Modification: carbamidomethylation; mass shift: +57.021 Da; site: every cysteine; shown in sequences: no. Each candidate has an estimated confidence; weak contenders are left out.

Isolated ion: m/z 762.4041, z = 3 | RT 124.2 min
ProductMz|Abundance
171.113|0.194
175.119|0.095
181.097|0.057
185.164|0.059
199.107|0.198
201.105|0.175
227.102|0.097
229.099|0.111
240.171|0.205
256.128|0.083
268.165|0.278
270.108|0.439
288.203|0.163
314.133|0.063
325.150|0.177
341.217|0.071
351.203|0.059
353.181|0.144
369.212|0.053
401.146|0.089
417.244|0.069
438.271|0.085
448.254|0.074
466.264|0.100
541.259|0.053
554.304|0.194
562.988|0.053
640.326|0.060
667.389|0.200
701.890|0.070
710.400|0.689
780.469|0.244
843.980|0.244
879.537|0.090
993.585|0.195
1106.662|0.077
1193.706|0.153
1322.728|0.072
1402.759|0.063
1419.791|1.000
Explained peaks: {"internal GI": 171.113, "y1+": 175.119, "internal PT-H2O": 181.097, "internal PT": 199.107, "internal PM-CO": 201.105, "internal PE": 227.102, "internal PM": 229.099, "internal TPG": 256.128, "internal PGI": 268.165, "b3+": 270.108, "y2+": 288.203, "internal PES": 314.133, "internal PTPG": 353.181, "internal TPGI": 369.212, "b4+": 401.146, "y3+": 417.244, "internal PTPGI": 466.264, "internal PESLN": 541.259, "y4+": 554.304, "internal PESLNV": 640.326, "y5+": 667.389, "y12-NH3++": 701.890, "y12++": 710.400, "y6+": 780.469, "y15++": 843.980, "y7+": 879.537, "y8+": 993.585, "y9+": 1106.662, "y10+": 1193.706, "y11+": 1322.728, "y12-NH3+": 1402.759, "y12+": 1419.791}
Match: GDPMPTPGIPESLNVLLHELR - very strong
Calculated mass: 2284.1886 Da; Explained intensity: 88%; Cleavages seen: 15 of 20; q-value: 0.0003; Neutral mass: 2284.190 Da

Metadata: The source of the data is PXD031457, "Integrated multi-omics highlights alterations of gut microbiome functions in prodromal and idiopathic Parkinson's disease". Sample details: organism: human gut metagenome; material: feces. The peptides result from digestion with trypsin. The peptides were measured on Q Exactive HF.